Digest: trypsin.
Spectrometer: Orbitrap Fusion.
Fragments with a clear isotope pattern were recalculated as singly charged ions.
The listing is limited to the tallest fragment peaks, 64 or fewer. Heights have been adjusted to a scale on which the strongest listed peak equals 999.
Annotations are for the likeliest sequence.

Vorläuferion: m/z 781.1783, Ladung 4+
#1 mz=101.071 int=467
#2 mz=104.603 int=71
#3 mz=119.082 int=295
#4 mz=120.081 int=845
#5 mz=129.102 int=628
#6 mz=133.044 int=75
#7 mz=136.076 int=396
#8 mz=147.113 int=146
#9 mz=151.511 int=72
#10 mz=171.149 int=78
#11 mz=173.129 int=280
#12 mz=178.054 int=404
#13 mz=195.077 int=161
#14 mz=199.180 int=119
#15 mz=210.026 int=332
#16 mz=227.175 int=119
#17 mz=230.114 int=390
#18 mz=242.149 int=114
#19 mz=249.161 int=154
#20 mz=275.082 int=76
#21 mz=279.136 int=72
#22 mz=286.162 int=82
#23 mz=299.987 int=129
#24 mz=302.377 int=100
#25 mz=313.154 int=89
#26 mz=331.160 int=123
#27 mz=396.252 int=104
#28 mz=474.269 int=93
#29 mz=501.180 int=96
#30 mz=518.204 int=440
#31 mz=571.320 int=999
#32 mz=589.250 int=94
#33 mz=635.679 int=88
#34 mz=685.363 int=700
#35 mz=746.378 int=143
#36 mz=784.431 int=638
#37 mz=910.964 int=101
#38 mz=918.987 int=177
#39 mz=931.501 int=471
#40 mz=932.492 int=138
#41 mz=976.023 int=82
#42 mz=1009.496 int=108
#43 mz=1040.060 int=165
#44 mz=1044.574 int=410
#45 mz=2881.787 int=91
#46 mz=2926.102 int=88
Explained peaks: 147.113 y1, 474.269 y5, 571.320 y6, 286.162 y6(2+), 685.363 y7, 784.431 y8, 931.501 y9, 1044.574 y10, 227.175 b2, 918.987 b17(2+), 129.102 y1-H2O, 199.180 a2, 242.149 int(LQ), 101.071 Q immonium, 120.081 F immonium
Assignment: ILKGEKPGEIKPETSDNLQLFVNPGAAQK (0.90)
Modifications: none
Calculated monoisotopic mass: 3120.6819 Da
Mass error: +0.7 ppm
Bond coverage: 9 of 28
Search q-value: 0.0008
Measured neutral mass: 3120.684 Da
Residues whose order the peaks leave open: K3-N17, L18-Q19, G25-Q28